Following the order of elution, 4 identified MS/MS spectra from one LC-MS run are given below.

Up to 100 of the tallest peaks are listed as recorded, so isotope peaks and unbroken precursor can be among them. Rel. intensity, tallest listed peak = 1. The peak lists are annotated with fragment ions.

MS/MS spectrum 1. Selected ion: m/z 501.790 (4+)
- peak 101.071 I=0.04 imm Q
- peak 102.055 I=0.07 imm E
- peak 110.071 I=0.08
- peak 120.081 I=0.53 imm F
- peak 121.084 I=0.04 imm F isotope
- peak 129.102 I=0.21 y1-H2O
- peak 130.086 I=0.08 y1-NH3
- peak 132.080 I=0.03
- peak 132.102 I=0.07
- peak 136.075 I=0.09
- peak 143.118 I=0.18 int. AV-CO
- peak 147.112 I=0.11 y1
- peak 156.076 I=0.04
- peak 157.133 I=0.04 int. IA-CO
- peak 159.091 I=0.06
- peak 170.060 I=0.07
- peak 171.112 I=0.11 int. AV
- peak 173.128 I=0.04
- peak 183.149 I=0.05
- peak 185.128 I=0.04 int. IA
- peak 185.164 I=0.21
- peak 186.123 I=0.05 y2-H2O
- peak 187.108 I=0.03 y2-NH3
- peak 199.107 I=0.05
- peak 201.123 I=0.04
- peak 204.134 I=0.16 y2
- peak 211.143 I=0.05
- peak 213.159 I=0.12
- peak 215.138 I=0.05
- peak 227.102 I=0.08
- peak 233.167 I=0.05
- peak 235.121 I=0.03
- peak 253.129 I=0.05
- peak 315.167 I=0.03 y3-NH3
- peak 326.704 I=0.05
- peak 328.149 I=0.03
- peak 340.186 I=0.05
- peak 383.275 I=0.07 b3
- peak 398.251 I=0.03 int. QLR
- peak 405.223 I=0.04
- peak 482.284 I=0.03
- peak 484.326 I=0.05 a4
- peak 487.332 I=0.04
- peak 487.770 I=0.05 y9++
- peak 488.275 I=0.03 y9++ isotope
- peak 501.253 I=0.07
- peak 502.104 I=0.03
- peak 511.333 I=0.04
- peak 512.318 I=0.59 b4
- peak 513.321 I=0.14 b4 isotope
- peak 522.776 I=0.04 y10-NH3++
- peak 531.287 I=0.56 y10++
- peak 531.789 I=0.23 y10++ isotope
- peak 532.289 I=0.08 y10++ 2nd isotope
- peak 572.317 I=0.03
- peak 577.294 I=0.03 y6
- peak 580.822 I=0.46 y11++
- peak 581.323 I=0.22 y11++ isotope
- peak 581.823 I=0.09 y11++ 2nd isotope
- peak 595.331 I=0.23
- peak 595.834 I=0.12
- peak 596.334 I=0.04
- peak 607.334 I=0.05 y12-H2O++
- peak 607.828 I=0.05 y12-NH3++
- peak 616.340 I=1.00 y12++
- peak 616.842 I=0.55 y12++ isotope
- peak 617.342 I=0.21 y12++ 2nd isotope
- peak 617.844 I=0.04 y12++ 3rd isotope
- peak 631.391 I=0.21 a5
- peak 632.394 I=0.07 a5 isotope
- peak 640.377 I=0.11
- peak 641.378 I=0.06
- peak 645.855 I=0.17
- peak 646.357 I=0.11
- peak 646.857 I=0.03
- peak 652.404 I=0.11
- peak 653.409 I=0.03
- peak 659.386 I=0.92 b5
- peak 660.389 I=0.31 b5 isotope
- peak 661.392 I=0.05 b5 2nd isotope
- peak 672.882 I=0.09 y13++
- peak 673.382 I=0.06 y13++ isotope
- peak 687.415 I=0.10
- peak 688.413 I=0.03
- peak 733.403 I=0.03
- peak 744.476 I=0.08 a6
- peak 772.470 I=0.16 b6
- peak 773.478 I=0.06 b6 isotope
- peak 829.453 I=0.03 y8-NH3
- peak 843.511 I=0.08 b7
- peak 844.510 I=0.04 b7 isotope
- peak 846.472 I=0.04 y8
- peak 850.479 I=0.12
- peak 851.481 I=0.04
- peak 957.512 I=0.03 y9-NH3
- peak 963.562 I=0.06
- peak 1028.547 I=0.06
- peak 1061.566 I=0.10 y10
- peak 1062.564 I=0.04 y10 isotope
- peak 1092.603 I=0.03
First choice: RILEFIAVSQLRGSTQGK picked at isotope +1
Assignment confidence: 99%
Lower-ranked matches: none in contention

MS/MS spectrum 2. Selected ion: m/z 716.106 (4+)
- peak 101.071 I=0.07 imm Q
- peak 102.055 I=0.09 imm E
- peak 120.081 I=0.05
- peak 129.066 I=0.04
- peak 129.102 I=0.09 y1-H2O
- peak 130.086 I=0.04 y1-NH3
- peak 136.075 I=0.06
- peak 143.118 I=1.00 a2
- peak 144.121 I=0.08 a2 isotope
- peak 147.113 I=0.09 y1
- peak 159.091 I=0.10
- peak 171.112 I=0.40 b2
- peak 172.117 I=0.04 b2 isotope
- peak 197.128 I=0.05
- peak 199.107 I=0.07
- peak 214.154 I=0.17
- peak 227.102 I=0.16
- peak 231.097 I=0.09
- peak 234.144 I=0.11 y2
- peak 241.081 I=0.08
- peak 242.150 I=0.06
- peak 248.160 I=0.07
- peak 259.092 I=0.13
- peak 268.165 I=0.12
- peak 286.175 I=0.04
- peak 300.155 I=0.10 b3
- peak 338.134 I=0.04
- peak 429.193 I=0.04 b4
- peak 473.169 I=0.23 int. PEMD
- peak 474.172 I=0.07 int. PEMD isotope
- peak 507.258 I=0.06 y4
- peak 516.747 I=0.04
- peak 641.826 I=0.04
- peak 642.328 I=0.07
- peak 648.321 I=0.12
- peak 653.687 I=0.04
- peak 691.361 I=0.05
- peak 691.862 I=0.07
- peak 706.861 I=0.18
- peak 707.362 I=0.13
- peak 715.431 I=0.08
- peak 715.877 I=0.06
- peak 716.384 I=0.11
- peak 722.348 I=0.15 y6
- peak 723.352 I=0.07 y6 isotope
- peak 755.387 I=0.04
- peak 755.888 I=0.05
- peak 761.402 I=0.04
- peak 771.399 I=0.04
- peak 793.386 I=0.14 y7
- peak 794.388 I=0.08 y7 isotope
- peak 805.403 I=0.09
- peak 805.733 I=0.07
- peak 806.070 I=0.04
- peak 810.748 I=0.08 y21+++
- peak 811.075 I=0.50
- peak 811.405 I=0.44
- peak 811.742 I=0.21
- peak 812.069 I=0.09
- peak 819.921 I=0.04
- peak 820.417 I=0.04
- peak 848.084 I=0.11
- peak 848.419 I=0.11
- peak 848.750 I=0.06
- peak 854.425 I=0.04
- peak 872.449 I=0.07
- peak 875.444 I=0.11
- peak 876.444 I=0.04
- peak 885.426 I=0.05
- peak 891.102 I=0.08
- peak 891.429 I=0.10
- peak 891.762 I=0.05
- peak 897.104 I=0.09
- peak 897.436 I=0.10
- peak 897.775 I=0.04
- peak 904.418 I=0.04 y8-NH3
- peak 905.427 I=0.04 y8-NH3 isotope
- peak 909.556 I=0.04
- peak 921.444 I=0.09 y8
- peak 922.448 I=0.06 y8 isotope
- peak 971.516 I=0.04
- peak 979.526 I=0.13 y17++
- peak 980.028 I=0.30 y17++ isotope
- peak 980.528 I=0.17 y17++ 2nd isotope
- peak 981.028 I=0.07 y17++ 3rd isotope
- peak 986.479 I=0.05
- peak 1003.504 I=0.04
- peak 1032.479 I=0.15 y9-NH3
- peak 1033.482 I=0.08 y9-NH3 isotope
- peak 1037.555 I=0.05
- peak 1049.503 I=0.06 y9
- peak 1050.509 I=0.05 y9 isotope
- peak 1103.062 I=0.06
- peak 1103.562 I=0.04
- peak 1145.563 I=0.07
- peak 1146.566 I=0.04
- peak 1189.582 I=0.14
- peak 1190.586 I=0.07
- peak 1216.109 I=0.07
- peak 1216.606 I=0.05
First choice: GLEEPEMDPKSRDLLVQQASQC[Carbamidomethyl]LSK picked at isotope +3
Assignment confidence: 99%
Lower-ranked matches: none in contention

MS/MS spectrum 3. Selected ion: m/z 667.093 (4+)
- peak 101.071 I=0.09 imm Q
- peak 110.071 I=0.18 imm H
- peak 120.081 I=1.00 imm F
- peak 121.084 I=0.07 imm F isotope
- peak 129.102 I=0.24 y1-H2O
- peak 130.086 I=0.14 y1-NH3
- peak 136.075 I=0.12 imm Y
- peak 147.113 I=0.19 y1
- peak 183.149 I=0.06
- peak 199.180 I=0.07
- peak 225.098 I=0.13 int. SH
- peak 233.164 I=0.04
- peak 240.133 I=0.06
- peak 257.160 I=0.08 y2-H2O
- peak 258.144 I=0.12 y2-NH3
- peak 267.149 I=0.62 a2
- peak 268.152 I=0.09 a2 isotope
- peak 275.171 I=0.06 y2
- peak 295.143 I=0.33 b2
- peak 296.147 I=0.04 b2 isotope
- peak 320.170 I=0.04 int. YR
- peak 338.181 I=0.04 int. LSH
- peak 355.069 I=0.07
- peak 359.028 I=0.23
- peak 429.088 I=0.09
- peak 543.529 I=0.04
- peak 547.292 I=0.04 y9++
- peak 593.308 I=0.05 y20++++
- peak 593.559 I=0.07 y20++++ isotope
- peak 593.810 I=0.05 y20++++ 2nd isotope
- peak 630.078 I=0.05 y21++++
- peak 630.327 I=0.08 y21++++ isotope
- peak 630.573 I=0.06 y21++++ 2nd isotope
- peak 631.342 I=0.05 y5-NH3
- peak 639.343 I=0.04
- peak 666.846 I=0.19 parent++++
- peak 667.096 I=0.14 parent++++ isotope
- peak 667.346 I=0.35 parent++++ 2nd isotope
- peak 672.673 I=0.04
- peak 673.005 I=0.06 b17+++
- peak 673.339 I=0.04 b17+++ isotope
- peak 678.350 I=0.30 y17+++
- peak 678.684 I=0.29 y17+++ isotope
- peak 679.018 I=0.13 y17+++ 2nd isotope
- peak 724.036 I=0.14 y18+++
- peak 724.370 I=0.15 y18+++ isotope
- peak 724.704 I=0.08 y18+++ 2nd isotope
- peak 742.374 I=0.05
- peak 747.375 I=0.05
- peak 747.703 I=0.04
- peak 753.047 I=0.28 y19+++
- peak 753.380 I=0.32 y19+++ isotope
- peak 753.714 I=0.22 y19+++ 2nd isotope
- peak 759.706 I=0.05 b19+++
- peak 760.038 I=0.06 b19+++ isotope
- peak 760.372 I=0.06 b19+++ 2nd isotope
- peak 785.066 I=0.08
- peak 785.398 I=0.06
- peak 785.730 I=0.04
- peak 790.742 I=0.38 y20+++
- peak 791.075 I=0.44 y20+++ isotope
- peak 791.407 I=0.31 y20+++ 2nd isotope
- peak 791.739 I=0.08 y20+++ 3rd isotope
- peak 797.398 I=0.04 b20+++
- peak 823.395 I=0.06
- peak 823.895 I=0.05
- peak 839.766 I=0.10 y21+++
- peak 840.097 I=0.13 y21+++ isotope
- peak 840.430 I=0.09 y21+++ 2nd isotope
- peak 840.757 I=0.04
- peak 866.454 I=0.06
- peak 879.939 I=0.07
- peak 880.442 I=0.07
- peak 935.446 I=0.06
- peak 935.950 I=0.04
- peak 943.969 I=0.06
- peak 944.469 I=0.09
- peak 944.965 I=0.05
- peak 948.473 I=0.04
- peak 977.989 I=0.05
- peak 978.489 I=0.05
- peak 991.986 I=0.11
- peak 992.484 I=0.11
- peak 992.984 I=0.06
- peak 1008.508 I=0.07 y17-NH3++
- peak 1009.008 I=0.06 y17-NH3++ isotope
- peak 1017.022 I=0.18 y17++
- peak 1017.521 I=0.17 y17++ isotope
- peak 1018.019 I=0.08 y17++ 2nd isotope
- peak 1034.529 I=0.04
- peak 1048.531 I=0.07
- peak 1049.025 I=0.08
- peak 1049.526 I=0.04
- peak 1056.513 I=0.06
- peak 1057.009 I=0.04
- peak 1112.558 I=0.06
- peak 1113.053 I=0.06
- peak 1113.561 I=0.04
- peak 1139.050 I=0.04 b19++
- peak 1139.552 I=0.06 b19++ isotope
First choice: FFLSHPSYRHLADRMGTPYLQK picked at isotope +1
Assignment confidence: 99%
Lower-ranked matches: none in contention

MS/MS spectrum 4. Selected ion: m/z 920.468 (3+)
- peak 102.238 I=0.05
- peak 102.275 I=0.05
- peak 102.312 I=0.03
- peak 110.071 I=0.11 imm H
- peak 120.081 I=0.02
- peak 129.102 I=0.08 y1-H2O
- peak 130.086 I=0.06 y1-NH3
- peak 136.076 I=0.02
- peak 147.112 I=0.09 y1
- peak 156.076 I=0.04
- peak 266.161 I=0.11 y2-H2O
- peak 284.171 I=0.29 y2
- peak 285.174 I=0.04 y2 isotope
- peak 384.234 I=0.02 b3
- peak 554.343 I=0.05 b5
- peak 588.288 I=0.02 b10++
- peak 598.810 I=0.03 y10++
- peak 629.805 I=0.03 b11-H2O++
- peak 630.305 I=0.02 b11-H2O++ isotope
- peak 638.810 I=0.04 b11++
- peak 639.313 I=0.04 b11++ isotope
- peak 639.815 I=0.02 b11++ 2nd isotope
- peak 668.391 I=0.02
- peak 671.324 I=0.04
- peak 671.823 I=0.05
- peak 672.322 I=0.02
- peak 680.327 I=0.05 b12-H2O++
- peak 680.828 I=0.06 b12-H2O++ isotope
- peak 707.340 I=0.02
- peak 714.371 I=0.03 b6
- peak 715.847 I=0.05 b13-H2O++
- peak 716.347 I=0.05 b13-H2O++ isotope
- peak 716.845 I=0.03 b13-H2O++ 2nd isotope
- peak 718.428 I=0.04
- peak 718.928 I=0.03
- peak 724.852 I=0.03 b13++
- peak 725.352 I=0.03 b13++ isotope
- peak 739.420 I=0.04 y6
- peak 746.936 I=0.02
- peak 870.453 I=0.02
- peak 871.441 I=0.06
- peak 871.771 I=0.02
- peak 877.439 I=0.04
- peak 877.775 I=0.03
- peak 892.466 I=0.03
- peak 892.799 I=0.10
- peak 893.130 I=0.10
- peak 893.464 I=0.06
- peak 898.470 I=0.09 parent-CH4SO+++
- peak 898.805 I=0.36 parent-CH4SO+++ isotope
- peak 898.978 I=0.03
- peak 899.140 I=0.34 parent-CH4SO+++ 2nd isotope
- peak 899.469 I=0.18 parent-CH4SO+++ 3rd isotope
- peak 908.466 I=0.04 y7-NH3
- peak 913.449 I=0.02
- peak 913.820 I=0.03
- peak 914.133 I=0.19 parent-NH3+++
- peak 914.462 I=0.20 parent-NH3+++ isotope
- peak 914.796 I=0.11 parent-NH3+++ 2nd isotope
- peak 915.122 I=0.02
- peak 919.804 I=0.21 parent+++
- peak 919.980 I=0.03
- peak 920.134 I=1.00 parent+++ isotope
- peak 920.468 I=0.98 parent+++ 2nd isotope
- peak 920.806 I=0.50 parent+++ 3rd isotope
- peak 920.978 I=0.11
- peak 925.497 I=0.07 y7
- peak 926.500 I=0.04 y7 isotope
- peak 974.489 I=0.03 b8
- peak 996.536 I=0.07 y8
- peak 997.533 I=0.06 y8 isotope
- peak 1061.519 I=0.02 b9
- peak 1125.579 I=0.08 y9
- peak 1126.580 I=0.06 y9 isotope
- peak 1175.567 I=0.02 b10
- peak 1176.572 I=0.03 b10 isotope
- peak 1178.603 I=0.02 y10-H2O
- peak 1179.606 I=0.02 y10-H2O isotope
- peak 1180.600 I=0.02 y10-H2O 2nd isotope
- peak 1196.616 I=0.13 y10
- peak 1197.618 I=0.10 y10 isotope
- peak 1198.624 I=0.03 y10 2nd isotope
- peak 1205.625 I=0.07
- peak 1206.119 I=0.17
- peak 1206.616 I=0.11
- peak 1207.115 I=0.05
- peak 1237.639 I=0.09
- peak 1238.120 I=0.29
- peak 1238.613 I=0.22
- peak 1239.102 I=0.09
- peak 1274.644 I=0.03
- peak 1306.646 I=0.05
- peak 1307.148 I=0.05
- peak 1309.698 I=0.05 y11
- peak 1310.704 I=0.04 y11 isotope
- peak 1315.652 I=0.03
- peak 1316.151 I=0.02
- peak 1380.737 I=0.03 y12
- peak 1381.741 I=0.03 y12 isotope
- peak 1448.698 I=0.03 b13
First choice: VQRAVC[Carbamidomethyl]M[Oxidation]LSNTTAIAEAWARLDHK picked at isotope +2
Assignment confidence: 99%
Lower-ranked matches: none in contention

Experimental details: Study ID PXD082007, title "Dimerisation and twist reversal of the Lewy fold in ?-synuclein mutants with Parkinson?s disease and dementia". Sample: Homo sapiens. Conditions of this sample: material: brain; extract: sarkosyl-insoluble fraction; method: label-free LC-MS/MS, Q Exactive Plus. Digestion enzyme: trypsin. Fragment ions were generated by HCD.